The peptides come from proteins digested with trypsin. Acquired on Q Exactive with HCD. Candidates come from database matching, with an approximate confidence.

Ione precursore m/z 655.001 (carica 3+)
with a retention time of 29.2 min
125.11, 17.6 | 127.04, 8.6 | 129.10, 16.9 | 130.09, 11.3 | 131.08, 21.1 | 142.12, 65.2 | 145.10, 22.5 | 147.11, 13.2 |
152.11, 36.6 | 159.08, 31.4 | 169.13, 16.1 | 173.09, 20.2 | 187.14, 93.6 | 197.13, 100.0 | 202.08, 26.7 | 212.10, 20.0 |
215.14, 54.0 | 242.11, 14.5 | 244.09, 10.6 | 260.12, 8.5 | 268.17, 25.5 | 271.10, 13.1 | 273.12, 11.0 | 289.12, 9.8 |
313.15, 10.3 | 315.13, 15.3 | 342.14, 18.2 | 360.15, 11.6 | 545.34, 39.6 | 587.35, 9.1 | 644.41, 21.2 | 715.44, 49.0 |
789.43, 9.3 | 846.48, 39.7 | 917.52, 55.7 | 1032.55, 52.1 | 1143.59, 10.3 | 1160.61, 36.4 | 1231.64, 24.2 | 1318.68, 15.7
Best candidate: LTASASNSAQDAMAVRIEK
Confidence: 99%
Other possibilities: none in contention
Modifications: none; Calculated monoisotopic mass: 1961.9840 Da; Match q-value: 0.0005
Assignments: y1-18 129.10 | y1-17 130.09 | int. AS-28 131.08 | int. TA-28 145.10 | y1 147.11 | int. AS 159.08 | int. TA 173.09 | a2 187.14 | b2-18 197.13 | int. SN 202.08 | b2 215.14 | int. TAS-18 242.11 | int. QD 244.09 | int. TAS 260.12 | b3-18 268.17 | int. SNS-18 271.10 | int. ASN 273.12 | int. SNS 289.12 | int. AQD 315.13 | int. SASN 360.15 | y4 545.34 | y5 644.41 | y6 715.44 | y7 846.48 | y8 917.52 | y9 1032.55 | y10 1160.61 | y11 1231.64 | y12 1318.68